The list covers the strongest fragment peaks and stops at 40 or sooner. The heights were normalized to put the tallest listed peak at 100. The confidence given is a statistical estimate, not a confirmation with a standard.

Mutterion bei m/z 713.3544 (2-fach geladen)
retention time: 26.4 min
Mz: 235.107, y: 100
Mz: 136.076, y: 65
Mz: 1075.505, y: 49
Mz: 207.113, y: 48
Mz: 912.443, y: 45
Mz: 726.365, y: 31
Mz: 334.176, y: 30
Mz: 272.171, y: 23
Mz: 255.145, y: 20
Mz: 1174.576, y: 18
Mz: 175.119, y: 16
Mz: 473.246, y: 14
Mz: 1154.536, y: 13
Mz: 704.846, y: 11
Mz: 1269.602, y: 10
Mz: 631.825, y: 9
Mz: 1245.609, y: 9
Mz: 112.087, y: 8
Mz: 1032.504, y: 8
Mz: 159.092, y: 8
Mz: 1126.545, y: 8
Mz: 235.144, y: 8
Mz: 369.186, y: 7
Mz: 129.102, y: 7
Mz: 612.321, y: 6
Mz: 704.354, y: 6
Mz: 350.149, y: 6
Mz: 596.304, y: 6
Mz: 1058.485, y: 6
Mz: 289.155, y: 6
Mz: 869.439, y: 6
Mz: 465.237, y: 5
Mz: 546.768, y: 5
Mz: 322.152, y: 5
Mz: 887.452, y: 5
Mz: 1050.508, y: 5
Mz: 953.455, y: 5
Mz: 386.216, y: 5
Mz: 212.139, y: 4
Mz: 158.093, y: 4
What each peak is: y1 175.119; y2 272.171; y3 386.216; y4 473.246; y7(2+) 465.237; y8(2+) 546.768; y9(2+) 596.304; y10(2+) 631.825; b2 235.107; b3 334.176; b7 953.455; b9 1154.536; y1-NH3 158.093; y2-NH3 255.145; y3-NH3 369.186; y5-NH3 612.321; y6-NH3 726.365; y7-NH3 912.443; y8-NH3 1075.505; y9-NH3 1174.576; y10-NH3 1245.609; a2 207.113; a9 1126.545; parent-H2O(2+) 704.354; parent-NH3(2+) 704.846; YW-CO internal 322.152; YW internal 350.149; immonium R-NH3 112.087; immonium Y 136.076; immonium W 159.092
Best hit: YAVYWNRSNPR, 0.99
Modified residues: none
Elemental formula: C65H92N20O17
Explained intensity: 90%
Bond coverage: 8 of 10
Stretches of unproven order: W5-R7

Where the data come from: Recorded for this sample: run type: standard. Fragment ions were generated by HCD. No biological sample was used; the peptides were synthesised.